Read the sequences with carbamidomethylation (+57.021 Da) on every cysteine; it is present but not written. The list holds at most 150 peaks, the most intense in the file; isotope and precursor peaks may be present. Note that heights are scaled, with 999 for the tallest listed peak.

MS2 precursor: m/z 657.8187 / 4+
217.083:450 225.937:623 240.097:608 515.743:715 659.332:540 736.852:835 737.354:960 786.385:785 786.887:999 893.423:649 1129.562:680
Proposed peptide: EQSEIIEEVVDEVVHAYHGGFNK (low)
Peak labels: y14(2+) M+1 = 786.887 | y13(2+) M+1 = 737.354 | y13(2+) = 736.852 | y14(2+) = 786.385 | y9(2+) = 515.743 | y10 = 1129.562 | y8 = 893.423 | b2-H2O = 240.097 | SE internal = 217.083

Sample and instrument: The sample comes from Solanum lycopersicum. Experimental condition: strain: Micro-Tom; material: stamens from 10 mm floral buds. The protein sample was treated with trypsin for digestion. Instrument of acquisition: Q Exactive.